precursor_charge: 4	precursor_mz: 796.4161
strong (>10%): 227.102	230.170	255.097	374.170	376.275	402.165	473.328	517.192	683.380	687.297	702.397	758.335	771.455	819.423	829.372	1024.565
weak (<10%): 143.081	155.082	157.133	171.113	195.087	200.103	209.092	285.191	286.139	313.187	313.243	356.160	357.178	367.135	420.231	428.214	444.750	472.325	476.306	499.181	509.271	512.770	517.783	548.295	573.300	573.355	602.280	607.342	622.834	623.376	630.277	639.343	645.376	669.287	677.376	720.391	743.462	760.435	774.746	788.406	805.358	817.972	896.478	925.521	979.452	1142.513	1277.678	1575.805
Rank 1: [+42.0106]-M[+15.9949]EFDLGAALEPTSQK[+229.1629]PGVGAGHGGDPK[+229.1629] (high)
Modifications: acetylation on the N-terminus, oxidation on M1, a TMT 6/10/11-plex tag on K15 and a TMT 6/10/11-plex tag on K27
Matched intensity: 67%
Bond coverage: 11 of 26
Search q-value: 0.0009
Protein match: Immortalization up-regulated protein (IMUP, Q9GZP8)
Position in protein: 1-27
Precursor neutral mass: 3181.635 Da
Identified fragments:
ion	m/z
y1	376.275
y2	473.328
y4	645.376
y5	702.397
y6++	420.231
y7	896.478
y9++	512.770
y12	1277.678
y12++	639.343
y13++	817.972
y15++	925.521
y17++	1024.565
y17+++	683.380
b2-CH4SO	255.097
b3-CH4SO	402.165
b4-CH4SO	517.192
b5-CH4SO	630.277
b6-CH4SO	687.297
b7-CH4SO	758.335
b8-CH4SO	829.372
internal GAA	200.103
internal DLG	286.139
internal LGAA	313.187
internal DLGA	357.178
internal HGGD	367.135
internal SQK[+229.1629]	573.355
internal PTSQK[+229.1629]	771.455
intact tag	230.170

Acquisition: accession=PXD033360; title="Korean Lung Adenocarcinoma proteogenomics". The material is from Homo sapiens. The sample: material: lung tissue; clinical group: never-smoker lung adenocarcinoma without EGFR or ALK alteration; extract: tryptic peptides, high-pH reversed-phase fraction, global proteome; fraction: 8. Proteins were cut into peptides with trypsin. The peptide ions were fragmented by HCD; the mass spectrometer was Q Exactive.